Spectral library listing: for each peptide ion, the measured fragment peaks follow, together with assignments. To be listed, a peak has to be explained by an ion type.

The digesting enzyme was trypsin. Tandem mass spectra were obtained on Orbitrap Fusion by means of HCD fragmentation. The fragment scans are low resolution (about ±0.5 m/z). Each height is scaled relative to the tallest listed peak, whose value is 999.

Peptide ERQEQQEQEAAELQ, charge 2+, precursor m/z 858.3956
130.06: 293 "y1-NH3"
147.06: 999 "y1"
243.15: 140 "y2-NH3"
260.14: 862 "y2"
593.41: 706 "b9²⁺"
629.03: 663 "b10²⁺"
660.44: 222 "y6"
664.53: 658 "b11²⁺"
671.30: 234 "b5"
728.95: 356 "b12²⁺"
799.45: 200 "b6"
928.41: 243 "b7"
1056.50: 246 "b8"
1057.43: 145 "b8 iso1"
1185.60: 319 "b9"
1456.65: 182 "b12"
Confidence: secure, 99%